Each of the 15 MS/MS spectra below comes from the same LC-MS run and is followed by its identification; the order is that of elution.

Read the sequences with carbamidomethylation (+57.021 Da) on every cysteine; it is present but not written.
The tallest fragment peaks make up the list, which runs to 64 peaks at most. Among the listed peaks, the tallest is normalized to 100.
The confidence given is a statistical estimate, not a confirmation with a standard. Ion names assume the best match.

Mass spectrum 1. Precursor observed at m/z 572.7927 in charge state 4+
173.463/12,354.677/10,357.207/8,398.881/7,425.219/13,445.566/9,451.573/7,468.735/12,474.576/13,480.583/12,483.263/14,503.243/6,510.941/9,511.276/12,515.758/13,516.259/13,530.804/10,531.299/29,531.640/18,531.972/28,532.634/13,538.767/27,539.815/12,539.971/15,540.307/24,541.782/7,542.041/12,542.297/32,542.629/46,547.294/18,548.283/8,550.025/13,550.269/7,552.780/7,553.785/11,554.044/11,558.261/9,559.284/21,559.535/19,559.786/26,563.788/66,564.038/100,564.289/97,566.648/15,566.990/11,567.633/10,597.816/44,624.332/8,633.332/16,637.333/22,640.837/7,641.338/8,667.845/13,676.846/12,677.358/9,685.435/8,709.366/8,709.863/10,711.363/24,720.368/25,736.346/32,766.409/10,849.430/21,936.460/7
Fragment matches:
m/z 597.82: y10++
m/z 736.35: b6
m/z 538.77: b10-H2O++
m/z 720.37: y13++
m/z 711.36: y13-H2O++
m/z 849.43: b7
m/z 547.29: y9++
m/z 633.33: y11++
m/z 483.26: y8++
m/z 425.22: b7++
m/z 667.85: y12-H2O++
m/z 480.58: y13+++
m/z 468.74: b8++
m/z 676.85: y12++
m/z 624.33: y11-H2O++
m/z 451.57: y12+++
m/z 936.46: b8
m/z 398.88: y10+++
m/z 503.24: b9-H2O++
Possible identities: {"[-17.0265]-QYNHPILSSATQTPTHEKPR": "fairly high"}
Calculated monoisotopic mass: 2287.1345 Da | Bond coverage: 7 of 19

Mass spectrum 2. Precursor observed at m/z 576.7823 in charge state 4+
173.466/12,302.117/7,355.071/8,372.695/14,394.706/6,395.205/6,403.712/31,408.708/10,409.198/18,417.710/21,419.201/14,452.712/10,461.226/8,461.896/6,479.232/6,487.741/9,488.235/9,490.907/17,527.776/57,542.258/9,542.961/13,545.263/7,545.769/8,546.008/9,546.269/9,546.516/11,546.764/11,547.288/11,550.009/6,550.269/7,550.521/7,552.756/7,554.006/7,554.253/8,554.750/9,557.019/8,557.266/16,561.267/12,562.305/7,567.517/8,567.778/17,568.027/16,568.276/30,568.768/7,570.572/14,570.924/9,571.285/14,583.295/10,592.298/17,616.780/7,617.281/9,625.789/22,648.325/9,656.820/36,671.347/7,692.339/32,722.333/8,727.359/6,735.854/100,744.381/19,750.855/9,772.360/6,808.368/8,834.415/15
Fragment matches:
m/z 735.85: y13++
m/z 527.78: y9++
m/z 656.82: y11++
m/z 692.34: y12++
m/z 625.79: b11++
m/z 417.71: b7++
m/z 744.38: y6
m/z 409.20: b7-NH3++
m/z 592.30: y10++
m/z 490.91: y13+++
m/z 834.42: b7
m/z 372.70: y6++
m/z 561.27: b10++
m/z 583.30: y10-H2O++
m/z 408.71: b7-H2O++
m/z 452.71: b8-NH3++
m/z 617.28: b11-NH3++
m/z 488.24: b9-NH3++
m/z 487.74: b9-H2O++
m/z 722.33: b13-H2O++
m/z 461.23: b8++
m/z 552.76: b10-NH3++
m/z 671.35: b6
m/z 545.26: y14+++
m/z 616.78: b11-H2O++
m/z 395.21: y10+++
m/z 727.36: y6-NH3
m/z 461.90: y12+++
m/z 772.36: b14-NH3++
Possible identities: {"IERANSYSAEEPNVPYAHTR": "fairly high"}
Calculated monoisotopic mass: 2303.0931 Da | Bond coverage: 7 of 19

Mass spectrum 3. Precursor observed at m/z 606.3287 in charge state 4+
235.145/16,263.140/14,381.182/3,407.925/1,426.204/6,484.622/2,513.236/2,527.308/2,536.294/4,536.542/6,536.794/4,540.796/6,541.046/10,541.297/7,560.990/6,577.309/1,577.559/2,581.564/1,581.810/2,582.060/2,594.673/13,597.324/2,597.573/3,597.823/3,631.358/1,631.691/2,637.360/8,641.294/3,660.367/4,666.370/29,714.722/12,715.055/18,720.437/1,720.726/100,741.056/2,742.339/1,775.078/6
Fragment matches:
m/z 720.73: y19+++
m/z 666.37: y18+++
m/z 235.15: a2
m/z 263.14: b2
m/z 594.67: y16+++
m/z 541.05: y19++++ iso1
m/z 637.36: y17+++
m/z 541.30: y19++++ iso2
m/z 540.80: y19++++
m/z 560.99: y15+++
m/z 426.20: b3
m/z 775.08: y20+++
m/z 641.29: b5
m/z 513.24: b4
m/z 581.81: y20++++ iso1
m/z 484.62: y13+++
m/z 582.06: y20++++ iso2
m/z 527.31: y14+++
m/z 742.34: b6
m/z 581.56: y20++++
m/z 407.93: y11+++
Possible identities: {"VYYSQTTQTESRPLVAPGIRR": "fairly high"}
Calculated monoisotopic mass: 2421.2765 Da | Bond coverage: 9 of 20

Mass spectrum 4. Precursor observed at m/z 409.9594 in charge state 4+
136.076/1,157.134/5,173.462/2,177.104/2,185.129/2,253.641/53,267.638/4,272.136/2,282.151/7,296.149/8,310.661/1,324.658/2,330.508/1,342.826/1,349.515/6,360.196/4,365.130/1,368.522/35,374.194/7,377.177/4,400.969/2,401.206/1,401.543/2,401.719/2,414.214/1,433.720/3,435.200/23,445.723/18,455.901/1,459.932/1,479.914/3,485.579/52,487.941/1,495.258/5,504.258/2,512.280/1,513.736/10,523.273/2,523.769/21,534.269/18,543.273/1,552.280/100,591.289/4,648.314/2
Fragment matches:
m/z 552.28: y11++
m/z 368.52: y11+++
m/z 435.20: b3
m/z 523.77: y10++
m/z 445.72: y8++
m/z 534.27: b4
m/z 296.15: b5++
m/z 374.19: b7++
m/z 349.52: y10+++
m/z 495.26: y9++
m/z 591.29: b5
m/z 267.64: b4++
m/z 324.66: b6++
m/z 272.14: b2
m/z 401.54: y12+++
m/z 648.31: b6
m/z 455.90: y13+++
m/z 543.27: y11-H2O++
m/z 330.51: y9+++
m/z 136.08: Y immonium
Possible identities: {"DRYVGGVVHSFDGTK": "fairly high"}
Calculated monoisotopic mass: 1635.8005 Da | Bond coverage: 6 of 14

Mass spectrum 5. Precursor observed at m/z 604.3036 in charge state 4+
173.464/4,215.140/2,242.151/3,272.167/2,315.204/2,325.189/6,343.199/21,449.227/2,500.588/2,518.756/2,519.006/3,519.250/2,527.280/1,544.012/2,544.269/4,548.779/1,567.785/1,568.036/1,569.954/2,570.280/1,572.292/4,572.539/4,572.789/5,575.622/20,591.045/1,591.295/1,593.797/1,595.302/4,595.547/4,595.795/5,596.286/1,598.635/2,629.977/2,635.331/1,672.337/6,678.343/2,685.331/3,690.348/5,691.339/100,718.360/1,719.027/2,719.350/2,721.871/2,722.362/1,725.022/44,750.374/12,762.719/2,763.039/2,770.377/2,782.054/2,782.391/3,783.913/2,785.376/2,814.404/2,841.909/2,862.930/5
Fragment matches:
m/z 691.34: y18+++
m/z 725.02: y19+++
m/z 343.20: b4
m/z 575.62: y15+++
m/z 750.37: y13++
m/z 672.34: b7-H2O
m/z 325.19: b4-H2O
m/z 862.93: y15++
m/z 690.35: b7
m/z 572.79: y20++++ iso2
m/z 572.54: y20++++ iso1
m/z 572.29: y20++++
m/z 242.15: b3
m/z 215.14: IT internal
m/z 500.59: y13+++
m/z 814.40: y14++
m/z 315.20: a4
m/z 629.98: y16+++
m/z 762.72: y20+++
m/z 678.34: y11++
m/z 527.28: b6
Possible identities: {"AGITPSYPQGSSWEHVSNNVRK": "fairly high"}
Calculated monoisotopic mass: 2413.1775 Da | Bond coverage: 8 of 21

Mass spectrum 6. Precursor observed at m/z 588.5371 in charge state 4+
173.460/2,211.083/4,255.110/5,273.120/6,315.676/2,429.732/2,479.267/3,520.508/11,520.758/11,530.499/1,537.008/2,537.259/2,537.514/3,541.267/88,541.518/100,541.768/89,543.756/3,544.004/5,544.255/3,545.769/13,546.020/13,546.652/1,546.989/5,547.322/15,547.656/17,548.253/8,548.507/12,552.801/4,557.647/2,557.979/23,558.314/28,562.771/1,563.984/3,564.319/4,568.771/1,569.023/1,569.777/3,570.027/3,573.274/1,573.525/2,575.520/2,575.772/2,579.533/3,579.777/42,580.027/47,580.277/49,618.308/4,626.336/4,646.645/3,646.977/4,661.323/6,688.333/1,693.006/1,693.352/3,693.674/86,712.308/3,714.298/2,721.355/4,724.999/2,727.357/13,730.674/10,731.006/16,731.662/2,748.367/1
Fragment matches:
m/z 693.67: y17+++
m/z 727.36: y18+++
m/z 545.77: y18++++
m/z 546.02: y18++++ iso1
m/z 520.51: y17++++
m/z 520.76: y17++++ iso1
m/z 661.32: y16+++
m/z 273.12: b3
m/z 255.11: b3-H2O
m/z 552.80: y9++
m/z 626.34: y10++
m/z 618.31: y15+++
m/z 479.27: y8++
m/z 429.73: y7++
m/z 315.68: y5++
m/z 748.37: y12++
Possible identities: {"GNTPESNRDEFFVIDRQNGR": "high"}
Calculated monoisotopic mass: 2350.1050 Da | Bond coverage: 10 of 19

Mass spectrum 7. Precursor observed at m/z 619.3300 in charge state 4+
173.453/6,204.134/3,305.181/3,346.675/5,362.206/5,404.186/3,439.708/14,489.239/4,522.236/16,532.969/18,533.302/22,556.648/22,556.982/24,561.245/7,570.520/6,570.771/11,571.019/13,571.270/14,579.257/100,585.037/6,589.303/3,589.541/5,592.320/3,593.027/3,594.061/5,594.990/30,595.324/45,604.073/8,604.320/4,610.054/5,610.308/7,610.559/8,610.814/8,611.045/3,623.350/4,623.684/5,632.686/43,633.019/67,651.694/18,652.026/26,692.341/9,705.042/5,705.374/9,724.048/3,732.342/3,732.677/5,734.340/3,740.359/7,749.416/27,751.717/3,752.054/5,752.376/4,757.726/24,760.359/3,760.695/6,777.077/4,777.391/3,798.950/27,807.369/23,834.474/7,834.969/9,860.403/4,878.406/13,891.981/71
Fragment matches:
m/z 579.26: y6
m/z 891.98: b16++
m/z 633.02: b17+++ iso1
m/z 595.32: b16+++ iso1
m/z 632.69: b17+++
m/z 594.99: b16+++
m/z 798.95: b14++
m/z 749.42: b13++
m/z 652.03: b18+++ iso1
m/z 556.98: b15+++ iso1
m/z 757.73: b21+++
m/z 807.37: y8
m/z 533.30: b14+++ iso1
m/z 556.65: b15+++
m/z 651.69: b18+++
m/z 532.97: b14+++
m/z 522.24: y5
m/z 439.71: y9++
m/z 878.41: y9
m/z 692.34: y7
m/z 705.37: b19+++ iso1
m/z 834.97: b15++ iso1
m/z 561.25: y6-H2O
m/z 834.47: b15++
m/z 346.68: y7++
m/z 362.21: y4
m/z 705.04: b19+++
m/z 860.40: y9-H2O
m/z 489.24: y10++
m/z 404.19: y8++
m/z 204.13: y2
m/z 724.05: b20+++
m/z 589.30: y12++
m/z 305.18: y3
Possible identities: {"VRQFLQDQKPGSLVADIGCGTGK": "fairly high"}
Calculated monoisotopic mass: 2473.2747 Da | Bond coverage: 10 of 22

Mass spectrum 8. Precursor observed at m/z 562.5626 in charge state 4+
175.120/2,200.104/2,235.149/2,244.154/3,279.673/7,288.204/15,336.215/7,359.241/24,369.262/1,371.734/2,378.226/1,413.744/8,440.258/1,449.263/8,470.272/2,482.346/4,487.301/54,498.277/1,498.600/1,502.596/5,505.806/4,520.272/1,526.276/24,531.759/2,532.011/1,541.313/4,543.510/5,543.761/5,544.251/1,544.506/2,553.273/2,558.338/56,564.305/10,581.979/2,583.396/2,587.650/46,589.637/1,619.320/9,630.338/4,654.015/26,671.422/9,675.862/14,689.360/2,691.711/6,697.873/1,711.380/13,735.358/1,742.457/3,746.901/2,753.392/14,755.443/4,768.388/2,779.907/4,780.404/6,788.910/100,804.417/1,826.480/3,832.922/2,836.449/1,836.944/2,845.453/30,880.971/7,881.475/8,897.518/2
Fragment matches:
m/z 788.91: b15++
m/z 558.34: y5
m/z 487.30: y4
m/z 587.65: b17+++
m/z 845.45: b16++
m/z 654.02: b19+++
m/z 526.28: b15+++
m/z 359.24: y3
m/z 288.20: y2
m/z 753.39: b14++
m/z 675.86: y12++
m/z 711.38: y13++
m/z 619.32: y11++
m/z 671.42: y6
m/z 881.48: b17++ iso1
m/z 413.74: b8++
m/z 449.26: b9++
m/z 336.22: y6++
m/z 880.97: b17++
m/z 279.67: y5++
m/z 780.40: b15-NH3++
m/z 691.71: b20+++
m/z 502.60: b14+++
m/z 779.91: b15-H2O++
m/z 755.44: b7
m/z 505.81: b10++
m/z 482.35: b4
m/z 630.34: b18+++
m/z 541.31: y5-NH3
m/z 742.46: y7
m/z 826.48: b8
m/z 244.15: y4++
m/z 897.52: b9
m/z 746.90: y14++
m/z 583.40: b5
m/z 175.12: y1
m/z 836.94: b16-NH3++
m/z 832.92: y16++
m/z 200.10: QA internal
m/z 470.27: y4-NH3
m/z 689.36: b13++
m/z 371.73: y7++
m/z 378.23: b7++
m/z 836.45: b16-H2O++
m/z 804.42: y15++
m/z 369.26: b3
m/z 440.26: b9-H2O++
Possible identities: {"RIVITGDAALDHDQALAQAIR": "high"}
Calculated monoisotopic mass: 2246.2131 Da | Bond coverage: 16 of 20

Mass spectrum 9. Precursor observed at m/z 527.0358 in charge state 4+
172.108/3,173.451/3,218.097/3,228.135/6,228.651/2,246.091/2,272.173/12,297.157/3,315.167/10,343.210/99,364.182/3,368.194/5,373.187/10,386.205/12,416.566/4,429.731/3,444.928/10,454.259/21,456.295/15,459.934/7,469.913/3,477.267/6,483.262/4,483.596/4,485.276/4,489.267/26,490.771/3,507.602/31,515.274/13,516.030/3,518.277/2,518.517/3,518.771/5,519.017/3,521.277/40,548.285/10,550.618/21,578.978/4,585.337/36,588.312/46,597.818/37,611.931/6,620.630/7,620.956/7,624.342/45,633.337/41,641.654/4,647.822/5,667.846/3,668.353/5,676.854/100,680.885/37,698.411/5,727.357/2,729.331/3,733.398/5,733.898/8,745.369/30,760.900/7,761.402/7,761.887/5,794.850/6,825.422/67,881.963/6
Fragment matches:
m/z 343.21: y3
m/z 825.42: b14++
m/z 588.31: b15+++
m/z 624.34: b11++
m/z 680.89: b12++
m/z 585.34: y5
m/z 507.60: b13+++
m/z 745.37: y6
m/z 454.26: b12+++
m/z 550.62: b14+++
m/z 456.30: y4
m/z 373.19: y6++
m/z 761.40: b13++ iso1
m/z 760.90: b13++
m/z 881.96: b15++
m/z 647.82: y11++
m/z 698.41: b6
m/z 578.98: y15+++
m/z 416.57: b11+++
m/z 429.73: y7++
m/z 469.91: y12+++
m/z 172.11: y3++
m/z 364.18: y6-H2O++
m/z 727.36: y6-H2O
m/z 228.65: y4++
Possible identities: {"KLEVLDIGHNQICELPAR": "high"}
Calculated monoisotopic mass: 2104.1099 Da | Bond coverage: 8 of 17

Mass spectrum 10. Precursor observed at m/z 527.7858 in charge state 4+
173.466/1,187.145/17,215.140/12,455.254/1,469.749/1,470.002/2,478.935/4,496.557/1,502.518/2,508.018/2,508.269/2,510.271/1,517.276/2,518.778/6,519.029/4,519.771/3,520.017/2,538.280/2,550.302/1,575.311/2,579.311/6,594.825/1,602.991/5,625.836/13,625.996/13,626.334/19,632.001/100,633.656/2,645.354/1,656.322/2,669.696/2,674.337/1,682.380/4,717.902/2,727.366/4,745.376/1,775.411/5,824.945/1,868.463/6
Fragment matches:
m/z 632.00: y17+++
m/z 626.33: y10++ iso1
m/z 187.15: a2
m/z 625.84: y10++
m/z 215.14: b2
m/z 868.46: y15++
m/z 579.31: y15+++
m/z 602.99: y16+++
m/z 775.41: y13++
m/z 478.94: y12+++
m/z 727.37: b8-H2O
m/z 682.38: y11++
m/z 575.31: y9++
m/z 517.28: y13+++
m/z 717.90: y12++
m/z 656.32: b7-H2O
m/z 669.70: y18+++
m/z 455.25: y11+++
m/z 824.95: y14++
m/z 550.30: y14+++
m/z 674.34: b7
m/z 745.38: b8
Possible identities: {"TLSASVDAITIHSHLWQTK": "high"}
Calculated monoisotopic mass: 2107.1062 Da | Bond coverage: 10 of 18

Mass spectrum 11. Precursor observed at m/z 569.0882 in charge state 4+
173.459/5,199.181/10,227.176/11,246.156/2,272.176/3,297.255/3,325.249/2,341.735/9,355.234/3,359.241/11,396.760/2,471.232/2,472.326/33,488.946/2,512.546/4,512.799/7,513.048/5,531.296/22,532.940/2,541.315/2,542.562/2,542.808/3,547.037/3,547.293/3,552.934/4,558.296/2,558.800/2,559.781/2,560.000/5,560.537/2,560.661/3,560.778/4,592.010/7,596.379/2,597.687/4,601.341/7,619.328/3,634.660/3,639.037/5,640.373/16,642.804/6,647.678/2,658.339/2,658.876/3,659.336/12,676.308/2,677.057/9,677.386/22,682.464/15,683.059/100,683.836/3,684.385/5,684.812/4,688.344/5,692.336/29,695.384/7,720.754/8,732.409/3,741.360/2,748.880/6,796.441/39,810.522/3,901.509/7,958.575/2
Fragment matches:
m/z 683.06: y18+++
m/z 796.44: b14++
m/z 472.33: y4
m/z 531.30: b14+++
m/z 640.37: y17+++
m/z 682.46: y6
m/z 359.24: y3
m/z 227.18: b2
m/z 199.18: a2
m/z 341.74: y6++
m/z 720.75: y19+++
m/z 901.51: b16++
m/z 601.34: b16+++
m/z 512.80: y18++++ iso1
m/z 513.05: y18++++ iso2
m/z 639.04: b17+++
m/z 512.55: y18++++
m/z 597.69: y16+++
m/z 732.41: b13++
m/z 355.23: b3
m/z 810.52: y7
m/z 658.88: b12++
m/z 246.16: y2
m/z 596.38: b5
Possible identities: {"LLQQLPSRGSHVFQPLLIAR": "high"}
Calculated monoisotopic mass: 2272.3168 Da | Bond coverage: 11 of 19

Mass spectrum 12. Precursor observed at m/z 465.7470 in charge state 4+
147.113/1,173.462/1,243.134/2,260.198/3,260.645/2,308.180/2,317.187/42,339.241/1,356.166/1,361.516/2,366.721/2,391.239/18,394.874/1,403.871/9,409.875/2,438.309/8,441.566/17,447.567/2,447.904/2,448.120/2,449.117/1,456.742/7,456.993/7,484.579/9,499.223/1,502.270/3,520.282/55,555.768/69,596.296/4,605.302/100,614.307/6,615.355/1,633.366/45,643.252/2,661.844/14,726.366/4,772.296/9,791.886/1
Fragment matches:
m/z 605.30: b10-H2O++
m/z 555.77: b9-H2O++
m/z 520.28: y4
m/z 633.37: y5
m/z 317.19: y5++
m/z 391.24: y3
m/z 661.84: b11-H2O++
m/z 772.30: b6-H2O
m/z 438.31: KPLV internal
m/z 614.31: b10++
m/z 726.37: b12-H2O++
m/z 502.27: y4-H2O
m/z 260.20: y2
m/z 409.88: b10+++
m/z 243.13: LE internal
m/z 447.90: b11+++ iso1
m/z 447.57: b11+++
m/z 260.65: y4++
m/z 643.25: b5-H2O
m/z 308.18: y5-H2O++
m/z 366.72: y6++
m/z 147.11: y1
m/z 499.22: b8-H2O++
m/z 615.36: y5-H2O
m/z 339.24: KPL internal
m/z 791.89: b13-H2O++
Possible identities: {"EMREDEKPLVLEMLK": "fairly high"}
Calculated monoisotopic mass: 1858.9533 Da | Bond coverage: 6 of 14

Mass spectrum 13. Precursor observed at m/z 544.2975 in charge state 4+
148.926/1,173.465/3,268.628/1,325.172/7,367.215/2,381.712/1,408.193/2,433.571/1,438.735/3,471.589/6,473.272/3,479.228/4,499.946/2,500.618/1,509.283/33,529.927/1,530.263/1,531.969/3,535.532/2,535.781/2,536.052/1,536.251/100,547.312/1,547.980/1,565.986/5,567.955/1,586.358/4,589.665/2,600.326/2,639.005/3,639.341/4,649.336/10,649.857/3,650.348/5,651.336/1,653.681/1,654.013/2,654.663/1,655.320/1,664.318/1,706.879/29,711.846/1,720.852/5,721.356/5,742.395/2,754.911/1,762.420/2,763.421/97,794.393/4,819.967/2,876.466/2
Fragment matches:
m/z 536.25: y5
m/z 763.42: b14++
m/z 509.28: b14+++
m/z 706.88: b13++
m/z 649.34: y6
m/z 325.17: y6++
m/z 471.59: b13+++
m/z 565.99: b16+++
m/z 479.23: y4
m/z 649.86: b12++
m/z 438.74: y8++
m/z 600.33: b11++
m/z 819.97: b15++
m/z 876.47: y8
m/z 589.67: b17+++
m/z 408.19: y3
m/z 762.42: y7
m/z 433.57: b12+++
m/z 381.71: y7++
m/z 268.63: y5++
m/z 754.91: b14-NH3++
Possible identities: {"IMSHLGPHLNVVNLLGACTK": "fairly high"}
Calculated monoisotopic mass: 2173.1500 Da | Bond coverage: 7 of 19

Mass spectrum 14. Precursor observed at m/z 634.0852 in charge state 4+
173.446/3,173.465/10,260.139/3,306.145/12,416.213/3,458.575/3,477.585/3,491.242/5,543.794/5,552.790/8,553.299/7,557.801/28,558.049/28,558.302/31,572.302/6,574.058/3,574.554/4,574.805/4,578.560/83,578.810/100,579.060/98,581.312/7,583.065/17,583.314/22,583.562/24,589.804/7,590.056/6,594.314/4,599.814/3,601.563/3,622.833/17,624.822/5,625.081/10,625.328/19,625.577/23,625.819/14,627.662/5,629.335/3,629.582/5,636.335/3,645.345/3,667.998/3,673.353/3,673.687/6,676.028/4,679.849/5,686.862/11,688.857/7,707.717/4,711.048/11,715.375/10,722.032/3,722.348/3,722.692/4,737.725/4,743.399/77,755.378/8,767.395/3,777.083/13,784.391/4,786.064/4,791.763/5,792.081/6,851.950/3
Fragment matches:
m/z 743.40: b22+++
m/z 558.30: y21++++ iso2
m/z 557.80: y21++++
m/z 558.05: y21++++ iso1
m/z 583.56: y22++++ iso2
m/z 583.31: y22++++ iso1
m/z 622.83: y12++
m/z 583.07: y22++++
m/z 777.08: y22+++
m/z 306.15: b3
m/z 686.86: y13++
m/z 711.05: y20+++
m/z 715.38: y14++
m/z 688.86: b13++
m/z 581.31: b11++
m/z 673.69: y19+++ iso1
m/z 572.30: b11-H2O++
m/z 679.85: b13-H2O++
m/z 629.58: p-H2O++++
m/z 543.79: b10-H2O++
m/z 491.24: y4
m/z 416.21: y8++
m/z 673.35: y19+++
m/z 645.35: b12++
m/z 636.34: b12-H2O++
m/z 851.95: b16++
Possible identities: {"GFTPLDRFGLGQSGRIPGSVNAMR": "fairly high"}
Calculated monoisotopic mass: 2532.3020 Da | Bond coverage: 11 of 23

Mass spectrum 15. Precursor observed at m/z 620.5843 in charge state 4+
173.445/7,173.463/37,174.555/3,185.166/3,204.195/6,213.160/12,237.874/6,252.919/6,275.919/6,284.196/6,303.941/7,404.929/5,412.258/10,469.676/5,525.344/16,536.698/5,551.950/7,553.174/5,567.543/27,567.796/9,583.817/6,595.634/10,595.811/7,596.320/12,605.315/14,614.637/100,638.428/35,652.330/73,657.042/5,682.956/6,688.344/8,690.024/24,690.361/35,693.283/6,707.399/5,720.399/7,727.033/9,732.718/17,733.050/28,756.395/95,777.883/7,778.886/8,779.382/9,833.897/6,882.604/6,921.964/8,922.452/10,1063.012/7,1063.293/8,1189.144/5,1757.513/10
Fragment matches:
m/z 614.64: y15+++
m/z 756.40: y19+++
m/z 652.33: y16+++
m/z 690.36: y17+++ iso1
m/z 638.43: b6
m/z 733.05: y18+++ iso1
m/z 567.54: y19++++
m/z 690.02: y17+++
m/z 732.72: y18+++
m/z 525.34: b5
m/z 213.16: b2
m/z 595.63: y14+++
m/z 412.26: b4
m/z 567.80: y19++++ iso1
m/z 777.88: y12++
m/z 551.95: y13+++
m/z 284.20: b3
m/z 583.82: y9++
m/z 185.17: a2
Possible identities: {"VLAQLLGMVCEVRPQVHPNYR": "fairly high"}
Calculated monoisotopic mass: 2478.2988 Da | Bond coverage: 9 of 20

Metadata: Organism(s): Mus musculus. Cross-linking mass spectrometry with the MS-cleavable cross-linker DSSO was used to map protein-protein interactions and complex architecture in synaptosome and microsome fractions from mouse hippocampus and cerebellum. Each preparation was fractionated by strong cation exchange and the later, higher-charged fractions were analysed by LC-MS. The sample: run type: fraction series; strain: C57BL/6; material: cerebellum; extract: synaptosome fraction; treatment: DSSO cross-linking; fraction: SCX fraction 19. Proteolysis was carried out with trypsin. Fragment spectra were generated by CID and measured on LTQ Orbitrap Elite.